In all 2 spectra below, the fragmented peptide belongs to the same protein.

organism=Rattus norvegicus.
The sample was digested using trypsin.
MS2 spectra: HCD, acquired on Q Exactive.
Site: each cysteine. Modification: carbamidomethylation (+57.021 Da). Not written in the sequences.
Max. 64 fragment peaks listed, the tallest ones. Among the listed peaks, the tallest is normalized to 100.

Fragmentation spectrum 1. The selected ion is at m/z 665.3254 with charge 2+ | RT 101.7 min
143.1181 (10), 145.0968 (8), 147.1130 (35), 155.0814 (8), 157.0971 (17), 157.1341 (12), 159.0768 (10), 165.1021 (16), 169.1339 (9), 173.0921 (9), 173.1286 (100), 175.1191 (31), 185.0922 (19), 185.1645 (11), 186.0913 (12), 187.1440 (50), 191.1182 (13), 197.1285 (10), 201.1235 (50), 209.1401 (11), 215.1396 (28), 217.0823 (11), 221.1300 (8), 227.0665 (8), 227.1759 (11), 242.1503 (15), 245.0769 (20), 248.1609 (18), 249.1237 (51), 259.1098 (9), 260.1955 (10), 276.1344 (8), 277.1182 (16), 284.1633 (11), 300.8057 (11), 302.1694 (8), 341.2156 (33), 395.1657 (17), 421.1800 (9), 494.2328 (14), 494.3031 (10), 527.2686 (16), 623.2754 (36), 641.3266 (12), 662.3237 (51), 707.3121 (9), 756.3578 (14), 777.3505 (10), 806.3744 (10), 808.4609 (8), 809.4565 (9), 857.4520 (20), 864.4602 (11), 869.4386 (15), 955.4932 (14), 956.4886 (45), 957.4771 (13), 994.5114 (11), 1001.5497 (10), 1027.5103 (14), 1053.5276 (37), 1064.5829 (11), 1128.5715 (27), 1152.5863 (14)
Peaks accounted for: y1 +K = 147.1130, y2 +T = 248.1609, y5 +YMV = 641.3266, y6 +D = 756.3578, y7 +L = 869.4386, y9 +PS = 1053.5276, y9^2 = 527.2686, b2 +FE = 277.1182, b2-H2O = 259.1098, a2 = 249.1237
Putative IDs:
  FEPSLDYMVTK (99%)

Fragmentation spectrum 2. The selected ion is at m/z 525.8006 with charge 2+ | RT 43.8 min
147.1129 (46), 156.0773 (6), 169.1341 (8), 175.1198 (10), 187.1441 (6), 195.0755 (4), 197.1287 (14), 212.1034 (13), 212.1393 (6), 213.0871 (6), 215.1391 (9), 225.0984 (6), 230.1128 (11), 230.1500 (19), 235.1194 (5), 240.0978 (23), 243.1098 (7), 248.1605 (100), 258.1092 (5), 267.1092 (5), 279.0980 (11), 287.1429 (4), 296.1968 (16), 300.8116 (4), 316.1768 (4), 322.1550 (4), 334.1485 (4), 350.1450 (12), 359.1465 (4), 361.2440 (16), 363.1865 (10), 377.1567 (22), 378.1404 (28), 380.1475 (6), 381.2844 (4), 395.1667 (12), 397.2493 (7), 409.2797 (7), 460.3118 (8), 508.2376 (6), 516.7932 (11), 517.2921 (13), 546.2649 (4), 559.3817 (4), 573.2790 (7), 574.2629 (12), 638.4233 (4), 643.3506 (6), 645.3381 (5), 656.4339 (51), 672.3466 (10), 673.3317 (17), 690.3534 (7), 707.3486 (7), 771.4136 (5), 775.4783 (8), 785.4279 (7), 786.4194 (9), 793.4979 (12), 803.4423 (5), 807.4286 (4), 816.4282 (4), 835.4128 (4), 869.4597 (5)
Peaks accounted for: y1 +K = 147.1129, y2 +T = 248.1605, y3 +L = 361.2440, y4 +V = 460.3118, y5 +V = 559.3817, y6 +P = 656.4339, y7 +H = 793.4979, y7^2 = 397.2493, b2 +QE = 258.1092, b3 +H = 395.1667, b6 +PVV = 690.3534, b7 +L = 803.4423, y2-H2O = 230.1500, y6-H2O = 638.4233, y7-H2O = 775.4783, b2-H2O = 240.0978, b3-H2O = 377.1567, b3-NH3 = 378.1404, b5-H2O = 573.2790, b5-NH3 = 574.2629, b5-H2O^2 = 287.1429, b6-H2O = 672.3466, b6-NH3 = 673.3317, b7-H2O = 785.4279, b7-NH3 = 786.4194, a2 = 230.1128, parent-H2O^2 = 516.7932, parent-NH3^2 = 517.2921, int. PV-CO = 169.1341, int. LT-CO = 187.1441, int. PV = 197.1287, int. LT = 215.1391, int. HP = 235.1194, int. EH = 267.1092, int. PVV = 296.1968, int. PVVL = 409.2797
Putative IDs:
  QEHPVVLTK (99%)

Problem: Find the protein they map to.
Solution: Carbamoyl-phosphate synthase [ammonia], mitochondrial (Cps1, P07756).

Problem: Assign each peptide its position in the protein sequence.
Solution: FEPSLDYMVTK (762-772), QEHPVVLTK (1160-1168).

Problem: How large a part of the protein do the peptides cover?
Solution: They account for 20 of the protein's 1500 residues (1%).